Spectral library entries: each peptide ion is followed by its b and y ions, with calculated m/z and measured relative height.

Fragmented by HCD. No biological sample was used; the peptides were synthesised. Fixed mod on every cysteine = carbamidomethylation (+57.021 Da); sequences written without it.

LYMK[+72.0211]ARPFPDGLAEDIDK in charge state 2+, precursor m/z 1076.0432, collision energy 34
(147.113,66) <y1>
(262.140,100) <y2>
(277.155,33) <b2>
(375.224,54) <y3>
(490.251,38) <y4>
(619.293,18) <y5>
(690.330,19) <y6>
(835.449,40) <b6>
(860.436,28) <y8>
(1019.501,15) <y17^2+>
(1072.516,14) <y10>
(1079.571,54) <b8>
(1291.650,59) <b10>
(1316.637,12) <y12>
(1348.672,22) <b11>
(1461.756,14) <b12>
(1532.793,17) <b13>
(1543.775,12) <y14>
(1661.836,14) <b14>
(1776.863,57) <b15>

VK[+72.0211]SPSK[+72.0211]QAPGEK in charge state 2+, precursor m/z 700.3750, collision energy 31
(147.113,10) <y1>
(276.155,2) <y2>
(300.192,100) <b2>
(333.177,7) <y3>
(387.224,55) <b3>
(415.224,2) <y7^2+>
(430.230,58) <y4>
(450.245,1) <b7^2+>
(485.764,1) <b8^2+>
(501.267,13) <y5>
(507.267,28) <y9^2+>
(550.783,16) <y10^2+>
(571.309,2) <b5>
(629.325,15) <y6>
(650.841,8) <y11^2+>
(771.425,2) <b6>
(829.441,15) <y7>
(916.473,9) <y8>
(970.520,3) <b8>
(1013.526,78) <y9>
(1100.558,96) <y10>
(1253.637,1) <b11>
(1300.674,2) <y11>

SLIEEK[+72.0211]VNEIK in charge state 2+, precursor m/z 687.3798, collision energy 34
(147.113,61) <y1>
(201.123,100) <b2>
(260.197,52) <y2>
(314.207,8) <b3>
(443.250,7) <b4>
(503.282,18) <y4>
(602.351,18) <y5>
(802.467,17) <y6>
(931.509,34) <y7>

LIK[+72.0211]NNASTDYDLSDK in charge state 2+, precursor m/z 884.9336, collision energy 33
(147.113,53) <y1>
(227.175,26) <b2>
(262.140,34) <y2>
(349.172,91) <y3>
(427.292,100) <b3>
(462.256,80) <y4>
(577.283,69) <y5>
(726.414,12) <b6>
(740.346,67) <y6>
(855.373,42) <y7>
(956.421,39) <y8>
(1043.453,72) <y9>
(1114.490,45) <y10>
(1228.533,37) <y11>
(1342.576,40) <y12>
(1420.695,11) <b12>
(1542.692,12) <y13>

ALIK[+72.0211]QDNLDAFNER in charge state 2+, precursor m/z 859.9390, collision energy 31
(175.119,100) <y1>
(185.128,46) <b2>
(298.213,19) <b3>
(304.162,6) <y2>
(418.204,27) <y3>
(432.714,2) <y7^2+>
(498.329,4) <b4>
(565.273,11) <y4>
(611.278,1) <y10^2+>
(626.387,1) <b5>
(636.310,43) <y5>
(708.362,2) <b12^2+>
(711.336,4) <y11^2+>
(751.337,21) <y6>
(767.878,4) <y12^2+>
(824.420,17) <y13^2+>
(864.421,16) <y7>
(978.464,40) <y8>
(1093.491,42) <y9>
(1221.549,50) <y10>
(1421.666,28) <y11>
(1544.759,2) <b13>

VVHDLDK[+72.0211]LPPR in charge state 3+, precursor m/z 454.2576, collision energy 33
(168.605,1) <b3^2+>
(175.119,61) <y1>
(185.116,11) <y3^2+>
(226.119,3) <b4^2+>
(272.172,21) <y2>
(336.203,10) <b3>
(369.224,100) <y3>
(451.230,15) <b4>
(482.309,16) <y4>
(564.314,9) <b5>
(679.341,19) <b6>
(879.457,13) <b7>
(1025.563,2) <y8>

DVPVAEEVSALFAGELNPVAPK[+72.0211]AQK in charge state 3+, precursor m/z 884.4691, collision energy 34
(147.113,18) <y1>
(215.103,10) <b2>
(275.171,4) <y2>
(312.155,23) <b3>
(322.192,4) <y5^2+>
(346.208,9) <y3>
(411.224,9) <b4>
(455.771,18) <y8^2+>
(482.261,6) <b5>
(546.325,4) <y4>
(569.335,3) <y10^2+>
(611.304,4) <b6>
(643.377,99) <y5>
(714.414,50) <y6>
(740.346,8) <b7>
(813.483,15) <y7>
(839.415,5) <b8>
(910.536,100) <y8>
(926.447,5) <b9>
(1024.579,31) <y9>
(1110.568,4) <b11>
(1137.663,5) <y10>
(1323.727,6) <y12>

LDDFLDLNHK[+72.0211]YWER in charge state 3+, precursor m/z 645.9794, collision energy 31
(175.119,75) <y1>
(229.118,91) <b2>
(245.624,1) <y3^2+>
(304.162,18) <y2>
(344.145,63) <b3>
(427.214,15) <y5^2+>
(490.241,25) <y3>
(491.214,28) <b4>
(495.743,14) <y6^2+>
(552.765,16) <y7^2+>
(604.298,3) <b5>
(609.307,22) <y8^2+>
(642.317,12) <b10^2+>
(653.304,54) <y4>
(666.820,69) <y9^2+>
(719.325,3) <b6>
(723.362,95) <y10^2+>
(796.896,42) <y11^2+>
(832.409,1) <b7>
(853.420,42) <y5>
(854.410,100) <y12^2+>
(881.410,1) <b13^2+>
(911.923,94) <y13^2+>
(946.452,2) <b8>
(990.479,28) <y6>
(1104.522,53) <y7>
(1217.606,17) <y8>
(1332.633,25) <y9>
(1445.717,5) <y10>
(1446.690,4) <b11>
(1632.769,1) <b12>

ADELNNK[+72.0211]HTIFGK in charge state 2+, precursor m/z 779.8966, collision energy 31
(147.113,58) <y1>
(187.071,17) <b2>
(204.134,100) <y2>
(316.114,60) <b3>
(351.203,58) <y3>
(429.198,12) <b4>
(429.204,12) <b7^2+>
(451.758,5) <y7^2+>
(464.287,16) <y4>
(508.780,5) <y8^2+>
(543.241,4) <b5>
(548.257,3) <b9^2+>
(565.334,6) <y5>
(565.801,12) <y9^2+>
(622.343,8) <y10^2+>
(686.865,8) <y11^2+>
(702.393,18) <y6>
(744.378,9) <y12^2+>
(857.400,1) <b7>
(902.509,6) <y7>
(994.459,71) <b8>
(1016.552,11) <y8>
(1095.506,3) <b9>
(1130.595,13) <y9>
(1243.679,1) <y10>
(1355.659,4) <b11>
(1372.722,2) <y11>
(1412.680,1) <b12>

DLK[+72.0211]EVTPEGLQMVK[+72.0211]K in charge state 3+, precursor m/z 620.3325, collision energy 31
(147.113,100) <y1>
(223.652,1) <y3^2+>
(229.118,19) <b2>
(347.229,68) <y2>
(353.202,13) <y5^2+>
(409.744,2) <y6^2+>
(429.234,93) <b3>
(446.297,38) <y3>
(502.776,1) <y8^2+>
(521.259,3) <b9^2+>
(551.302,66) <y9^2+>
(558.277,65) <b4>
(577.338,77) <y4>
(601.826,6) <y10^2+>
(657.345,37) <b5>
(705.396,49) <y5>
(715.882,1) <y12^2+>
(758.393,30) <b6>
(818.480,10) <y6>
(855.446,4) <b7>
(875.502,49) <y7>
(984.488,2) <b8>
(1004.544,12) <y8>
(1041.510,7) <b9>
(1101.597,32) <y9>
(1154.594,1) <b10>
(1202.645,1) <y10>
(1413.693,1) <b12>
(1430.756,1) <y12>
(1512.761,1) <b13>

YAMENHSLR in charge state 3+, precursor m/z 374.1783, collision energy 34
(175.119,100) <y1>
(235.108,11) <b2>
(256.651,25) <y4^2+>
(288.203,23) <y2>
(375.235,63) <y3>
(443.714,16) <y7^2+>
(479.232,11) <y8^2+>
(512.294,32) <y4>
(626.337,60) <y5>
(755.379,72) <y6>
(886.420,9) <y7>

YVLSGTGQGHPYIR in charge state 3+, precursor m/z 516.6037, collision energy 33
(175.119,33) <y1>
(263.139,44) <b2>
(288.203,15) <y2>
(343.193,3) <y5^2+>
(371.703,2) <y6^2+>
(376.223,2) <b3>
(435.733,3) <y7^2+>
(451.266,6) <y3>
(464.243,17) <y8^2+>
(514.767,15) <y9^2+>
(543.278,30) <y10^2+>
(548.319,100) <y4>
(586.794,53) <y11^2+>
(643.336,37) <y12^2+>
(685.378,18) <y5>
(742.399,43) <y6>
(870.458,12) <y7>
(927.480,26) <y8>
(1028.527,5) <y9>
(1085.549,15) <y10>
(1172.581,11) <y11>

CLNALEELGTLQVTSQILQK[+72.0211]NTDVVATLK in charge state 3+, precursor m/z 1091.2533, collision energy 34
(147.113,58) <y1>
(260.197,44) <y2>
(361.245,51) <y3>
(432.282,97) <y4>
(531.350,62) <y5>
(630.419,48) <y6>
(960.536,100) <y9>
(1160.652,95) <y10>
(1288.711,45) <y11>
(1401.795,76) <y12>

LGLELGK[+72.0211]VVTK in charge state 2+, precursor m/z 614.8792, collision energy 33
(147.113,15) <y1>
(171.113,33) <b2>
(248.160,22) <y2>
(284.197,21) <b3>
(347.229,23) <y3>
(352.221,2) <y6^2+>
(408.763,5) <y7^2+>
(413.239,19) <b4>
(446.297,21) <y4>
(526.324,1) <b5>
(646.413,13) <y5>
(703.435,100) <y6>
(783.461,1) <b7>
(816.519,85) <y7>
(945.562,61) <y8>
(1058.646,9) <y9>
(1115.667,37) <y10>